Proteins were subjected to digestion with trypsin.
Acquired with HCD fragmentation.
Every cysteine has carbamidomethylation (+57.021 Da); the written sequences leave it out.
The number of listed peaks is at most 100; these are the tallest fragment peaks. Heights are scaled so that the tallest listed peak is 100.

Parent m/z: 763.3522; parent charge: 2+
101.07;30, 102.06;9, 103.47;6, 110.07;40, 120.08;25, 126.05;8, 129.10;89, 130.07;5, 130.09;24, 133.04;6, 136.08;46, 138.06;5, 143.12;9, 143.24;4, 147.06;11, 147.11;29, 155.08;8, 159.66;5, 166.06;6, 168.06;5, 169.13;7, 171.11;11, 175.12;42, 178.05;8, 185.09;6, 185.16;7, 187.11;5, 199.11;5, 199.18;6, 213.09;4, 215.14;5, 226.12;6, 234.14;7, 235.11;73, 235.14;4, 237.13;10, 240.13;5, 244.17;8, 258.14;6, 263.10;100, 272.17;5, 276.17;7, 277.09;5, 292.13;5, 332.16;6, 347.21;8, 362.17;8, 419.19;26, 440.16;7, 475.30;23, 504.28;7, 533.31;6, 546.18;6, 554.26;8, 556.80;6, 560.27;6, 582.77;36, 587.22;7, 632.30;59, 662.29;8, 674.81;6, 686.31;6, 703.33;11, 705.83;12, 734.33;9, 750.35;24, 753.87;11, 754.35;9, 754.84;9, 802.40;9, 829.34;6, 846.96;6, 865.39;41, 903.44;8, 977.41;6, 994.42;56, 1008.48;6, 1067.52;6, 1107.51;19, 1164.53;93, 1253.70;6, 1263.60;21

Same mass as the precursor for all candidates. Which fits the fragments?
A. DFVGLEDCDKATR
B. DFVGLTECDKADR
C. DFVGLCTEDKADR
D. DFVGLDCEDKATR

A, peptide DFVGLEDCDKATR. Matched b and y ion counts: 17 for A, 12 for B, 12 for C and 15 for D.

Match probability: 99%
Interpreted peaks: 175.12 [y1+], 276.17 [y2+], 347.21 [y3+], 475.30 [y4+], 750.35 [y6+], 865.39 [y7+], 994.42 [y8+], 1107.51 [y9+], 554.26 [y9++], 1164.53 [y10+], 582.77 [y10++], 1263.60 [y11+], 632.30 [y11++], 705.83 [y12++], 263.10 [b2+], 362.17 [b3+], 419.19 [b4+], 977.41 [y8-NH3+], 235.11 [a2+], 754.35 [precursor-H2O++], 754.84 [precursor-NH3++], 143.12 [int(GL-CO)], 171.11 [int(GL)], 102.06 [immonium E], 120.08 [immonium F], 133.04 [immonium C(cam)]